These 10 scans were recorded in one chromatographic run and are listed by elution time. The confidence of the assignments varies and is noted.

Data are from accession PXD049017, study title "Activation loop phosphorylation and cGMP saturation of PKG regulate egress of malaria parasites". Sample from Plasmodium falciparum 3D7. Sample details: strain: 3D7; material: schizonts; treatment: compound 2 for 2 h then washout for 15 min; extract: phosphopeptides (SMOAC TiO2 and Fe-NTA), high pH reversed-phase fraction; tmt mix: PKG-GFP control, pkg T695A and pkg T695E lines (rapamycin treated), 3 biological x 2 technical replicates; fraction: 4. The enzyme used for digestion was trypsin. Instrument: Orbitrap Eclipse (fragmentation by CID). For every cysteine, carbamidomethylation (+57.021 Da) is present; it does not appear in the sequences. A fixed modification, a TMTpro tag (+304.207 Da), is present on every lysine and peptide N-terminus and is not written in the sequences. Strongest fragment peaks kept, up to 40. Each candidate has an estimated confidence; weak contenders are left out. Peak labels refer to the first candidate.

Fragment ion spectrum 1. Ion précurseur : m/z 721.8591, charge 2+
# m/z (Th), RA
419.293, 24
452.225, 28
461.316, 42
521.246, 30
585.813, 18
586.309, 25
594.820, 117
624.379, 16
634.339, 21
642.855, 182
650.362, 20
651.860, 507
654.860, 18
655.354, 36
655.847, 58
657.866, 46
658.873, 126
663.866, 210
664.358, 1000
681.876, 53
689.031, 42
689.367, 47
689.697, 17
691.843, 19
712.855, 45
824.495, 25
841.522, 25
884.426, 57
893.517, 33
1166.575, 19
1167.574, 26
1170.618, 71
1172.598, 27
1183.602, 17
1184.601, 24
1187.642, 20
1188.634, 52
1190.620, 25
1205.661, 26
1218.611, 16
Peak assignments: 452.225 = y3, 461.316 = b1, 624.379 = b2, 824.495 = b4, 521.246 = y4-H3PO4, 634.339 = y5-H3PO4, 884.426 = y7-H3PO4, 893.517 = b5-H3PO4, 1170.618 = b7-H3PO4, 585.813 = b7-H3PO4++, 712.855 = prec-H2O++, 586.309 = b7-H3PO4++ iso1
Interpretation: RYSIS[Phospho]YNR - 0.90
Elemental formula: C54[13C]7H97N16[15N]2O20P | Theoretical neutral mass: 1441.7040 Da | Taxon: Plasmodium falciparum | Order not fixed by the main ion series: S3-I4, Y6-R8

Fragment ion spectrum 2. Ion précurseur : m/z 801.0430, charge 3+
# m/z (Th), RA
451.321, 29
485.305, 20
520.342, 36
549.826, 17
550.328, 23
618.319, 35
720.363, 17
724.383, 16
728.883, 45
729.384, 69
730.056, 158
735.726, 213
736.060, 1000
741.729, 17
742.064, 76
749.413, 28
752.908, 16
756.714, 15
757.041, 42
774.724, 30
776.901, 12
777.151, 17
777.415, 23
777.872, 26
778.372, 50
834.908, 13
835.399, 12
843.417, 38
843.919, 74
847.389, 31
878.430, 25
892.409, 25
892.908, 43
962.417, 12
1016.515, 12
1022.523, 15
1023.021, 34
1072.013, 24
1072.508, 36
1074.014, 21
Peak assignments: 451.321 = y1, 618.319 = y2, 847.389 = y4, 962.417 = y5, 720.363 = b6++, 777.872 = b7++, 892.409 = b9++, 520.342 = y2-H3PO4, 749.413 = y4-H3PO4, 485.305 = b3-H3PO4++, 549.826 = b4-H3PO4++, 728.883 = b7-H3PO4++, 843.417 = b9-H3PO4++, 550.328 = b4-H3PO4++ iso1, 729.384 = b7-H3PO4++ iso1, 843.919 = b9-H3PO4++ iso1, 892.908 = b9++ iso1
Interpretation: YKS[Phospho]ENEDNDS[Phospho]K - 0.90
Elemental formula: C77[13C]21H158N18[15N]6O40P2 | Theoretical neutral mass: 2400.1069 Da | Order not fixed by the main ion series: Y1-E6, N8-D9

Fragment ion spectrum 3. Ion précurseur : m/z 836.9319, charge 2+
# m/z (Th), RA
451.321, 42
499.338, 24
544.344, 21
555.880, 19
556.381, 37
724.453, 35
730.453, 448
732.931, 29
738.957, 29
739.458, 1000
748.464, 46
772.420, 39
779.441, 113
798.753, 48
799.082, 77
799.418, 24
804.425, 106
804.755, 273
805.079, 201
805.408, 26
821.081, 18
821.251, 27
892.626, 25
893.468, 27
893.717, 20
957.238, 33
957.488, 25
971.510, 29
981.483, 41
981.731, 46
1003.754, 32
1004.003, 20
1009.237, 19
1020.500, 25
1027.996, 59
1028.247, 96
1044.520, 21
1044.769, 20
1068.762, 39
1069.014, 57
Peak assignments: no assignments
Interpretation: no peptide assigned

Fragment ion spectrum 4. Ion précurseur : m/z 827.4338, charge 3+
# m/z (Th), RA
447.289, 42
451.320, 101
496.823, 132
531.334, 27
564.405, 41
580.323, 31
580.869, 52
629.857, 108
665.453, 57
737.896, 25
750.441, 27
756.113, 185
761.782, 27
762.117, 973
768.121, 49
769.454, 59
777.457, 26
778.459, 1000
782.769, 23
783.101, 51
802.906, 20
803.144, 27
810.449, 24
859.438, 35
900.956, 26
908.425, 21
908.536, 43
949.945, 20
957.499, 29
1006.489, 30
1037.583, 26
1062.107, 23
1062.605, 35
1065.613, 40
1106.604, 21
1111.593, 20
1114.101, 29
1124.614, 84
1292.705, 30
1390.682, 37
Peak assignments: 451.320 = y1, 564.405 = y2, 665.453 = y3, 908.536 = y5, 1037.583 = y6, 1124.614 = y7, 1390.682 = y9, 908.425 = b10++, 1106.604 = y7-H2O, 1292.705 = y9-H3PO4, 447.289 = b3-H3PO4++, 496.823 = b4-H3PO4++, 580.323 = b5-H3PO4++, 629.857 = b6-H3PO4++, 737.896 = b8-H3PO4++, 859.438 = b10-H3PO4++, 949.945 = b11-H2O++, 1006.489 = b12-H2O++
Interpretation: S[Phospho]KSVS[Phospho]VSENETIK - 0.65 or SKS[Phospho]VS[Phospho]VSENETIK - 0.35
Positional isomers that this scan does not fully resolve.
Taxon: Plasmodium falciparum

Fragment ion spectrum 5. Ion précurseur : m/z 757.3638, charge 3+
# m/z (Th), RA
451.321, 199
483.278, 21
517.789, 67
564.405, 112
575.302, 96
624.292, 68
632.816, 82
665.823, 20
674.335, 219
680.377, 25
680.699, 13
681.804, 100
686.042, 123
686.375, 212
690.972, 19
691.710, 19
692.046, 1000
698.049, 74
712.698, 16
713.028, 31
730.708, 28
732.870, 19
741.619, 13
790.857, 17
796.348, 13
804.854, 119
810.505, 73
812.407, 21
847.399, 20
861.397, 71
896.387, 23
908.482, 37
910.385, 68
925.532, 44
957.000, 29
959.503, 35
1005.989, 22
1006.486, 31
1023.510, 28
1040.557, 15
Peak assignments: 451.321 = y1, 564.405 = y2, 908.482 = y4, 1023.510 = y5, 483.278 = b5++, 624.292 = b7++, 681.804 = b8++, 910.385 = b11++, 810.505 = y4-H3PO4, 925.532 = y5-H3PO4, 1006.486 = y5-NH3, 1040.557 = y6-H3PO4, 517.789 = b6-H3PO4++, 575.302 = b7-H3PO4++, 632.816 = b8-H3PO4++, 804.854 = b10-H3PO4++, 861.397 = b11-H3PO4++
Interpretation: INRYNS[Phospho]DDT[Phospho]YIK - 0.98
Elemental formula: C81[13C]14H152N20[15N]4O35P2 | Theoretical neutral mass: 2269.0678 Da | Taxon: Plasmodium falciparum | Order not fixed by the main ion series: I1-N5, S6-D7, T9-Y10

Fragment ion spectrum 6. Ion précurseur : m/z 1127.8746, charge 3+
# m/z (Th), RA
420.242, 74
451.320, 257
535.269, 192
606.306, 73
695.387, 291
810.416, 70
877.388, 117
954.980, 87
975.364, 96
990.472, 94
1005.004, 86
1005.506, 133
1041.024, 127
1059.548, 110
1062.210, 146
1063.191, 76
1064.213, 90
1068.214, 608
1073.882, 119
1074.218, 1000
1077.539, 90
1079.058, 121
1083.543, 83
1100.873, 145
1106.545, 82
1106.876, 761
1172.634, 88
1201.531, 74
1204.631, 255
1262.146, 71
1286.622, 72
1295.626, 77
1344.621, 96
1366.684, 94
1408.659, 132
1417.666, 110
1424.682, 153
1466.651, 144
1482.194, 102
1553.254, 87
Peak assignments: 451.320 = y1, 695.387 = y3, 810.416 = y4, 1005.004 = y12++, 420.242 = b1, 535.269 = b2, 606.306 = b3, 975.364 = b6, 1201.531 = b8, 877.388 = b6-H3PO4, 990.472 = b7-H3PO4, 1106.545 = prec-CH4SO+++, 1005.506 = y12++ iso1
Interpretation: DDAS[Phospho]SDILTATTSTNDM[Oxidation]KDEDK - 0.55 or DDASS[Phospho]DILTATTSTNDM[Oxidation]KDEDK - 0.45
Positional isomers that this scan does not fully resolve.
Taxon: Plasmodium falciparum

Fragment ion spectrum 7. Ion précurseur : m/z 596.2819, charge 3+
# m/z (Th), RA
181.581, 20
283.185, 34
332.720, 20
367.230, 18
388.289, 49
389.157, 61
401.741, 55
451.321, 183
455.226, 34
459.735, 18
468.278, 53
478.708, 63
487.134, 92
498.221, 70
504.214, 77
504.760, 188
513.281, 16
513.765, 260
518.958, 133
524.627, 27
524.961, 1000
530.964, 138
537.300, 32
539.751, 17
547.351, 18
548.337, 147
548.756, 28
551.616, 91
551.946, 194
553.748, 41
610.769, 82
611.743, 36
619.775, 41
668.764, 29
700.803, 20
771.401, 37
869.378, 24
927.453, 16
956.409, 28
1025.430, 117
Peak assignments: 451.321 = y1, 283.185 = y2++, 332.720 = y3++, 459.735 = y5++, 468.278 = b1, 869.378 = b4, 956.409 = b5, 547.351 = y2-H2O, 548.337 = y2-NH3, 367.230 = y4-H3PO4++, 537.300 = b2-H3PO4, 771.401 = b4-H3PO4, 1025.430 = b6-H3PO4
Interpretation: YS[Phospho]SFSS[Phospho]VNK - 0.70 or YSS[Phospho]FSS[Phospho]VNK - 0.30
Positional isomers that this scan does not fully resolve.

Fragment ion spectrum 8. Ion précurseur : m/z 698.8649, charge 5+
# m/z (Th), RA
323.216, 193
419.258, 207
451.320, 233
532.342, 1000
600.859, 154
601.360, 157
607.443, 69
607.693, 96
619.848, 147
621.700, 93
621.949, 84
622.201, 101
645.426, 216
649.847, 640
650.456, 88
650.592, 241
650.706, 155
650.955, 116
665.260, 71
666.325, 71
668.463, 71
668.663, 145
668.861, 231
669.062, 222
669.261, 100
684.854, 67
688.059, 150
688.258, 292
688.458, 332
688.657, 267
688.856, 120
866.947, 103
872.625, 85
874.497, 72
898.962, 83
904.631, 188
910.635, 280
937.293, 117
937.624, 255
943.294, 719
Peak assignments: no assignments
Interpretation: no confident match

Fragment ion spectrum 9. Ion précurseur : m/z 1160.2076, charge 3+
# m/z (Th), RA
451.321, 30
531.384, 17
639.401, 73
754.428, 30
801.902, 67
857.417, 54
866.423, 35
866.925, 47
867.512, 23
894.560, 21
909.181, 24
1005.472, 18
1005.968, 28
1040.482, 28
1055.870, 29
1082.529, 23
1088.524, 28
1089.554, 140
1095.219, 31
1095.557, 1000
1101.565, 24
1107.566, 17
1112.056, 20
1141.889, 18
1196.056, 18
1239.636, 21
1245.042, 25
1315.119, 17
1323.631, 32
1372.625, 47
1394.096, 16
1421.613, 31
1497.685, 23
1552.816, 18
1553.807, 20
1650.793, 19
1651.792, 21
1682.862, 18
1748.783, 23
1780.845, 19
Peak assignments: no assignments
Interpretation: not identified

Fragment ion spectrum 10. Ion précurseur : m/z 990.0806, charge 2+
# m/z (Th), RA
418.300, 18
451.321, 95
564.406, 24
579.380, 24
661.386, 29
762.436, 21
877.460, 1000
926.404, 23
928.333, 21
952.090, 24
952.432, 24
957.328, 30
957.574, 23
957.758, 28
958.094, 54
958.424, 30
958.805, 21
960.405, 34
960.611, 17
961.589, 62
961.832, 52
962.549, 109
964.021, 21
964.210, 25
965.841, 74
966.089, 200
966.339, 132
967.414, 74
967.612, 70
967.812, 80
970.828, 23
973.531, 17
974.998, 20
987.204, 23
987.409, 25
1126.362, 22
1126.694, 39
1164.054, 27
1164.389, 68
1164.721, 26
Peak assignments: no assignments
Interpretation: no confident match